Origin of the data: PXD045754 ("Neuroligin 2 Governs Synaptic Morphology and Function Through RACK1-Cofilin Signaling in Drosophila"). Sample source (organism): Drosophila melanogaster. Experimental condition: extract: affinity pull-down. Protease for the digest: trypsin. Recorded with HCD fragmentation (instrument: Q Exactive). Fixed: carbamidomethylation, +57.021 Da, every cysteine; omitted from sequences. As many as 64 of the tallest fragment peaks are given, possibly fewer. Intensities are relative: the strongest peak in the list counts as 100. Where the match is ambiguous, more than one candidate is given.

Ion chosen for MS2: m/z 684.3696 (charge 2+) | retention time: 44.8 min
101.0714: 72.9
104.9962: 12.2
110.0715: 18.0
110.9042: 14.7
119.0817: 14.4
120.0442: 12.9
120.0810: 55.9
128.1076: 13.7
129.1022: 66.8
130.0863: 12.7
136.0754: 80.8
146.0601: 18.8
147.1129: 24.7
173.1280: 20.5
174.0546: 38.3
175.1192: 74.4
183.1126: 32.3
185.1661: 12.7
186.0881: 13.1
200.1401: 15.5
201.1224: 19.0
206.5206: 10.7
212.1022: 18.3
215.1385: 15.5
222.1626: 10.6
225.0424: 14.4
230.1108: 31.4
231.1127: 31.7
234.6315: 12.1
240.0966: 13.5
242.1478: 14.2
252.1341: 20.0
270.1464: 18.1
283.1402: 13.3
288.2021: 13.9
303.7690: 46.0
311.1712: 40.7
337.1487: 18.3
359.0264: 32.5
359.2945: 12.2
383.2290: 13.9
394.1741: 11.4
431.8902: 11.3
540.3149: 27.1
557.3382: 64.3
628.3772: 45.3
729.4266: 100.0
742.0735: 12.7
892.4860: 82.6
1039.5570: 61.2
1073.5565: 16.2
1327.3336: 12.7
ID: VTQFYTAPTAIR (99%)
PTMs: none; Calculated monoisotopic mass: 1366.7245 Da; Precursor mass error: +0.1 ppm; Intensity explained: 60%; Bond coverage: 8 of 11; Protein match: Acetyl-coenzyme A synthetase (AcCoAS, Q9VP61); Measured neutral mass: 1366.725 Da
Ions assigned:
m/z 101.07: imm(Q)
m/z 120.08: imm(F)
m/z 136.08: imm(Y)
m/z 173.13: a2
m/z 175.12: y1
m/z 183.11: b2-H2O
m/z 201.12: b2
m/z 212.10: internal TQ-H2O
m/z 230.11: internal TQ
m/z 252.13: internal TAP-H2O
m/z 270.15: internal TAP
m/z 288.20: y2
m/z 311.17: b3-H2O
m/z 383.23: internal PTAI
m/z 540.31: y5-NH3
m/z 557.34: y5
m/z 628.38: y6
m/z 729.43: y7
m/z 892.49: y8
m/z 1039.56: y9